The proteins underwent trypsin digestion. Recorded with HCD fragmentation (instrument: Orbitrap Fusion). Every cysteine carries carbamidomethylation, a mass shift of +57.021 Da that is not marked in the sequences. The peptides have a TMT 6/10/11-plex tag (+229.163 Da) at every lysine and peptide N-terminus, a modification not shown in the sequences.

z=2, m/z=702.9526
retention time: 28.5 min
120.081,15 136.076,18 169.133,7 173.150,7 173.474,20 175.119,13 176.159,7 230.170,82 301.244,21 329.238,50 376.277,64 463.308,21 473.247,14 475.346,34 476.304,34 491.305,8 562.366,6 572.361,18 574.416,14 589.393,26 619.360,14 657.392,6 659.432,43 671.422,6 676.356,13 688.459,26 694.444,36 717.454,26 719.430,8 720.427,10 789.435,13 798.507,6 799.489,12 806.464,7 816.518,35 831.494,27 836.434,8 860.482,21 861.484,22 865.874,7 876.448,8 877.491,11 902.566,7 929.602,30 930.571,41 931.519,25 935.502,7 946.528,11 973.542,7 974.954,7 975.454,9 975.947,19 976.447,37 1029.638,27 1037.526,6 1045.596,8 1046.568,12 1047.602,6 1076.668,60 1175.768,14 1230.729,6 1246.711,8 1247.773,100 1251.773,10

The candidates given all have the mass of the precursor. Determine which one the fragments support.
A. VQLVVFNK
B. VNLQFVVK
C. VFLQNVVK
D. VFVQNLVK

VFLQNVVK, listed as C. The b and y ion matches total 4 for A, 8 for B, 14 for C and 8 for D.

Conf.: 0.99
Marked peaks: y1 376.28, y2 475.35, y3 574.42, y4 688.46, y5 816.52, y6 929.60, y7 1076.67, b1 329.24, b2 476.30, b3 589.39, b4 717.45, b5 831.49, b6 930.57, b7 1029.64, y5-NH3 799.49, a1 301.24, a6 902.57, p-NH3++ 694.44, immonium F 120.08, intact tag 230.17